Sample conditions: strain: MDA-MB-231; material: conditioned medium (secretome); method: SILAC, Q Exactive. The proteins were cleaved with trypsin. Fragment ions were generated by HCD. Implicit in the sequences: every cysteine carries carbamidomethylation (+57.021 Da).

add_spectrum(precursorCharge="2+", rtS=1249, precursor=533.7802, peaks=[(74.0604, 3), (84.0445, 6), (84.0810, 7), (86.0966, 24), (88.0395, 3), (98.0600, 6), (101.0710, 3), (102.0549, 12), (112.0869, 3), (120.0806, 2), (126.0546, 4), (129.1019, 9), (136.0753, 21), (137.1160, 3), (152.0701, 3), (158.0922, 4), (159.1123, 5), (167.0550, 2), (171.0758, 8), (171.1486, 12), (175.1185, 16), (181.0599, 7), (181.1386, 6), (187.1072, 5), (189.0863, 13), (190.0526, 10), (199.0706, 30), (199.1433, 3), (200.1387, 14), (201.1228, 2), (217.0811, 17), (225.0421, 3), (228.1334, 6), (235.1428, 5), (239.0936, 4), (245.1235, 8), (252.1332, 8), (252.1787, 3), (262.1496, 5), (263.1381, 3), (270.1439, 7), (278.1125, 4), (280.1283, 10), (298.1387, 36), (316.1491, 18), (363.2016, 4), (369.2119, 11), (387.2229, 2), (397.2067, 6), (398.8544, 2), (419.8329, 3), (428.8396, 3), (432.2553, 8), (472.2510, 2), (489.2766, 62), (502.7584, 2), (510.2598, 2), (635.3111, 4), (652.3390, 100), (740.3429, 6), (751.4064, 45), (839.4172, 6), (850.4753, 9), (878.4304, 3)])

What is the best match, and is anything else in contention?
  ESVVYGGISR: firm, 99%

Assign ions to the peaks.
175.1185 (y1), 262.1496 (y2), 432.2553 (y4), 489.2766 (y5), 652.3390 (y6), 751.4064 (y7), 850.4753 (y8), 217.0811 (b2), 316.1491 (b3), 158.0922 (y1-NH3), 245.1235 (y2-NH3), 472.2510 (y5-NH3), 199.0706 (b2-H2O), 298.1387 (b3-H2O), 397.2067 (b4-H2O), 102.0549 (a1), 189.0863 (a2), 159.1123 (int(SV-CO)), 171.1486 (int(VV-CO)), 187.1072 (int(SV)), 199.1433 (int(VV)), 201.1228 (int(IS)), 228.1334 (int(GGI)), 235.1428 (int(VY-CO)), 263.1381 (int(VY)), 278.1125 (int(YGG)), 84.0445 (imm(E-H2O)), 86.0966 (imm(L/I)), 112.0869 (imm(R-NH3)), 136.0753 (imm(Y))

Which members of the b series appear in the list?
b2 and b3.

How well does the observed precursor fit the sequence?
Theory gives m/z 533.7800; the error is then +0.4 ppm.

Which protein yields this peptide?
N-acetyllactosaminide beta-1,6-N-acetylglucosaminyl-transferase (GCNT2, Q8N0V5), residues 157 to 166.